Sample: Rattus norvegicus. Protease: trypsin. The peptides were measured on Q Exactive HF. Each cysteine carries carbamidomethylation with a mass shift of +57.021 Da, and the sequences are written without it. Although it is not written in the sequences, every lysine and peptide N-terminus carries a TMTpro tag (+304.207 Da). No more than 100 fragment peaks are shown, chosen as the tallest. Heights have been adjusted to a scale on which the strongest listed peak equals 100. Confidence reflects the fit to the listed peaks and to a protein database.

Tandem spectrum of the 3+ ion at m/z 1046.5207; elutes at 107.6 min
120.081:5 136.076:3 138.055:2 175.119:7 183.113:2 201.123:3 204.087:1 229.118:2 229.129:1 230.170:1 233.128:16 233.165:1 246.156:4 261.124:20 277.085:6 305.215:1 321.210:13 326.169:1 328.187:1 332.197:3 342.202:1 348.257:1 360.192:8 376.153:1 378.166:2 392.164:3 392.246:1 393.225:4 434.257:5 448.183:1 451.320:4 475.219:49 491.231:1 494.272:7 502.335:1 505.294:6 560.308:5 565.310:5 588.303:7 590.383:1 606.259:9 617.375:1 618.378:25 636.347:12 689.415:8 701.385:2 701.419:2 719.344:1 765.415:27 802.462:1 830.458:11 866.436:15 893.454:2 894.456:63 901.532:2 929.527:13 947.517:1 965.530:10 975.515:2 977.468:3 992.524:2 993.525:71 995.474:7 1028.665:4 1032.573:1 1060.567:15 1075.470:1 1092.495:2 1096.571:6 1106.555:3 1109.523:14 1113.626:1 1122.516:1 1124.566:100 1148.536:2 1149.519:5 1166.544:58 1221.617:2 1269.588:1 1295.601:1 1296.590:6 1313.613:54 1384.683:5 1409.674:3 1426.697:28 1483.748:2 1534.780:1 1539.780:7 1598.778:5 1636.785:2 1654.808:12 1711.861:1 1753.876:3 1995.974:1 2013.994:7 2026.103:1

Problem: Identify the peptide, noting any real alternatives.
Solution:
- EALM[Oxidation]EVMPYVDILFGNETEAATFAR | very strong

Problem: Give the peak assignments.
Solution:
| m/z | ion |
|---|---|
| 120.081 | imm F |
| 136.076 | imm Y |
| 175.119 | y1 |
| 201.123 | internal EV-CO |
| 229.118 | internal EV |
| 229.129 | y2-NH3 |
| 233.128 | internal PY-CO |
| 246.156 | y2 |
| 261.124 | internal PY |
| 277.085 | internal M[Oxidation]E |
| 305.215 | cleaved tag |
| 328.187 | internal VDI |
| 342.202 | internal DIL |
| 360.192 | internal PYV |
| 376.153 | internal M[Oxidation]EV |
| 378.166 | internal YVD |
| 392.164 | internal MPY |
| 393.225 | y3 |
| 434.257 | b1 |
| 448.183 | internal FGNE |
| 475.219 | internal PYVD |
| 491.231 | internal VMPY |
| 494.272 | y4 |
| 505.294 | b2 |
| 565.310 | y5 |
| 588.303 | internal PYVDI |
| 590.383 | a3 |
| 618.378 | b3 |
| 636.347 | y6 |
| 701.385 | internal PYVDIL |
| 701.419 | b4-CH4SO |
| 765.415 | b4 |
| 830.458 | b5-CH4SO |
| 866.436 | y8 |
| 894.456 | b5 |
| 929.527 | b6-CH4SO |
| 965.530 | a6 |
| 975.515 | b6-H2O |
| 977.468 | y9-H2O |
| 993.525 | b6 |
| 995.474 | y9 |
| 1060.567 | b7-CH4SO |
| 1092.495 | y10-NH3 |
| 1096.571 | a7 |
| 1106.555 | b7-H2O |
| 1109.523 | y10 |
| 1124.566 | b7 |
| 1148.536 | y11-H2O |
| 1149.519 | y11-NH3 |
| 1166.544 | y11 |
| 1221.617 | b8 |
| 1295.601 | y12-H2O |
| 1296.590 | y12-NH3 |
| 1313.613 | y12 |
| 1384.683 | b9 |
| 1409.674 | y13-NH3 |
| 1426.697 | y13 |
| 1483.748 | b10 |
| 1534.780 | b11-CH4SO |
| 1539.780 | y14 |
| 1598.778 | b11 |
| 1636.785 | y15-H2O |
| 1654.808 | y15 |
| 1711.861 | b12 |
| 1753.876 | y16 |
| 1995.974 | y18-H2O |
| 2013.994 | y18 |

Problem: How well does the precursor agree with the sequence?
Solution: The deviation from the calculated m/z of 1046.5213 is -0.6 ppm.

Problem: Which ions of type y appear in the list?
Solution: y1, y2, y3, y4, y5, y6, y8, y9, y10, y11, y12, y13, y14, y15, y16 and y18.

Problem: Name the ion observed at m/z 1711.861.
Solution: You are looking at b12 at m/z 1711.861, which corresponds to the first 12 residues (EALMEVMPYVDI), charge 1+.